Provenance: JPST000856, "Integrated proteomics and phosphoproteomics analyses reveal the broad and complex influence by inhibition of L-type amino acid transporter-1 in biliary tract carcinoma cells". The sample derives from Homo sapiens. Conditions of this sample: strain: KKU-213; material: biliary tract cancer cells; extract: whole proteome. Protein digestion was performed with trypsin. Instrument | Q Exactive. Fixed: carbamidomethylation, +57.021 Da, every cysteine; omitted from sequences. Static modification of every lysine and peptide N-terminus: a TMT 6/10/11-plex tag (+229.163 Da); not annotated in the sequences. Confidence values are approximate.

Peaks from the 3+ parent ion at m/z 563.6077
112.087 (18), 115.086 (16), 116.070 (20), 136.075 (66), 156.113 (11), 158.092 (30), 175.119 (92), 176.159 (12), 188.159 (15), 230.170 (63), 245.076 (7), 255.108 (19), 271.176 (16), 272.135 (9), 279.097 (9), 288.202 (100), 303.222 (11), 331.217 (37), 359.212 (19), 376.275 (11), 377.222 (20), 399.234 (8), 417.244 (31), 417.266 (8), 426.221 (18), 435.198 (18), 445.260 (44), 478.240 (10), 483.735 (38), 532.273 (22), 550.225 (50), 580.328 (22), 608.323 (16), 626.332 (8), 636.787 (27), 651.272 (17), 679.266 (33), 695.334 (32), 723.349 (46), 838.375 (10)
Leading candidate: TNYN(+0.98)DRYDEIR (confident)
Precursor mass error: +0.5 ppm
Explained intensity: 80%
Cleavages seen: 10 of 10
Protein match: Large ribosomal subunit protein eL8 (RPL7A, P62424)
Protein positions: 224-234
Organism: Homo sapiens
Residues whose order the peaks leave open: none
What each peak is: 112.09 is imm. R-17, 136.08 is imm. Y, 158.09 is y1-17, 175.12 is y1, 230.17 is intact tag, 245.08 is internal-DE, 271.18 is y2-17, 272.14 is internal-DR, 279.10 is internal-YN(+0.98), 288.20 is y2, 303.22 is a1, 331.22 is b1, 399.23 is y3-18, 417.24 is y3, 417.27 is a2, 426.22 is y6^2, 435.20 is internal-DRY, 445.26 is b2, 483.74 is y7^2, 532.27 is y4, 550.23 is internal-YN(+0.98)DR, 580.33 is a3, 608.32 is b3, 636.79 is b8^2, 695.33 is y5, 723.35 is b4, 838.38 is b5